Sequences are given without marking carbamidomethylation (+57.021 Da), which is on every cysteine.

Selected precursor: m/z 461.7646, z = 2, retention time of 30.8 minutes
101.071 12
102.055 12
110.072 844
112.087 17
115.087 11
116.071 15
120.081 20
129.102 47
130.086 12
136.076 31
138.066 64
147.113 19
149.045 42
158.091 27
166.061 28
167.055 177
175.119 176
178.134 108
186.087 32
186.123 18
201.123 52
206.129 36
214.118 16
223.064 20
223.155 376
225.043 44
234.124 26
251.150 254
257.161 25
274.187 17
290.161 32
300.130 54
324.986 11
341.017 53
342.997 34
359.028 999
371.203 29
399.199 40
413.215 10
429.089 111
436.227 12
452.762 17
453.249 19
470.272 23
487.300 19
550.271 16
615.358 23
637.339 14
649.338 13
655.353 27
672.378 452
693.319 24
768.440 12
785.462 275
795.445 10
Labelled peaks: 175.12 [y1]; 274.19 [y2]; 487.30 [y4]; 615.36 [y5]; 672.38 [y6]; 785.46 [y7]; 251.15 [b2]; 436.23 [b4]; 550.27 [b5]; 649.34 [b6]; 158.09 [y1-NH3]; 257.16 [y2-NH3]; 470.27 [y4-NH3]; 655.35 [y6-NH3]; 768.44 [y7-NH3]; 290.16 [b3-H2O]; 223.16 [a2]; 452.76 [prec-H2O(2+)]; 453.25 [prec-NH3(2+)]; 186.09 [internal-GQ]; 186.12 [internal-NV-CO]; 214.12 [internal-NV]; 300.13 [internal-GQN]; 399.20 [internal-GQNV]; 413.22 [internal-LGQN]; 101.07 [immonium Q]; 110.07 [immonium H]; 112.09 [immonium R-NH3]
Match: HLGQNVVR (confidence 99%)
Modifications: none; Mass error: +0.2 ppm; Explained intensity: 58%; Backbone bonds with an ion: 7 of 7; Measured neutral mass: 921.515 Da; Termini: one end was not made by the enzyme

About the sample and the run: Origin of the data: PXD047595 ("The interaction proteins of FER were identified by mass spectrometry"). Sample species: Arabidopsis thaliana. The protein sample was treated with trypsin for digestion. Acquisition details: instrument Q Exactive Plus, fragmentation HCD.